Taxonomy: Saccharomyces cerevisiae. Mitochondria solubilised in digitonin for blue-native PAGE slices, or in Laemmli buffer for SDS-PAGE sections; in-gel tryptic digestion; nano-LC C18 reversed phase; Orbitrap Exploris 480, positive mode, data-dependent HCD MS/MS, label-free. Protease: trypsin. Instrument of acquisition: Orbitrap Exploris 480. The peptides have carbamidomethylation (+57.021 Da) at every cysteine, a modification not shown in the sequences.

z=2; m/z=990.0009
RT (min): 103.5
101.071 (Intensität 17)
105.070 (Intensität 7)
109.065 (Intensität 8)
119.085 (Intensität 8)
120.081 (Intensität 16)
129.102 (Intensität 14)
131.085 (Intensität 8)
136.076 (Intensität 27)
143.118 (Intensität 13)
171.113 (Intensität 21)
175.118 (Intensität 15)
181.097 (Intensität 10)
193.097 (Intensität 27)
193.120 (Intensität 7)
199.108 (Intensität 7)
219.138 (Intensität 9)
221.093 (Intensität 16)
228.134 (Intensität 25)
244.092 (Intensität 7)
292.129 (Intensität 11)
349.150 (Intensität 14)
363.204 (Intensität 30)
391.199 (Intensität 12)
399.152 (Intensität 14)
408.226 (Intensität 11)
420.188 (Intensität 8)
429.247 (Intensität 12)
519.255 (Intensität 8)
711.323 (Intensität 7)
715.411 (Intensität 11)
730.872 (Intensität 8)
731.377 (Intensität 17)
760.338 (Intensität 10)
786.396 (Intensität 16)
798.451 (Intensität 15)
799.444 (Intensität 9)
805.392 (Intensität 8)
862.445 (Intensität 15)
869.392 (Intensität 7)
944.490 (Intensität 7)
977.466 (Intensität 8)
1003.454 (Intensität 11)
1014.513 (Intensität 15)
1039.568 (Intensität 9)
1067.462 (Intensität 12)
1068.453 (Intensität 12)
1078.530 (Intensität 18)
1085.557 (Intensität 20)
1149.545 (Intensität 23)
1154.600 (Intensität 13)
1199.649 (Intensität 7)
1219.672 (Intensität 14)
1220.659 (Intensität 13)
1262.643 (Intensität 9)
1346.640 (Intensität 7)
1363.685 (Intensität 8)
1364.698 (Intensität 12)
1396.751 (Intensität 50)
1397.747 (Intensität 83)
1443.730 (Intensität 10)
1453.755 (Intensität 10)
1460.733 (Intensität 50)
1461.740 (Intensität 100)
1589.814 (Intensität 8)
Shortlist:
1. AVGYQPTLATDM(ox)GLLQER | secure, 99%
Modifications: oxidation on M12 | Chemical formula: C85H139N23O29S | Monoisotopic mass: 1977.9830 Da | Precursor mass error: +2.2 ppm | Share of listed intensity explained: 40% | From protein: ATP synthase subunit beta, mitochondrial (ATP2, P00830) | Position in protein: 311-328 | Neutral mass: 1977.987 Da | Termini: one end was not made by the enzyme | Order not shown by the fragments: A1-V2, G13-E17
Annotated peaks:
- y1, 175.12
- y6, 715.41
- y7, 862.45
- y8, 977.47
- y9, 1078.53
- y10, 1149.55
- y11, 1262.64
- y12, 1363.69
- y13, 1460.73
- y13 2+, 730.87
- b2, 171.11
- b3, 228.13
- b4, 391.20
- b5, 519.26
- y7-CH4SO, 798.45
- y10-CH4SO, 1085.56
- y12-NH3, 1346.64
- y13-NH3, 1443.73
- y14-NH3 2+, 786.40
- a2, 143.12
- a4, 363.20
- internal-GYQ, 349.15
- immonium Q, 101.07
- immonium Y, 136.08
- y12 13C, 1364.70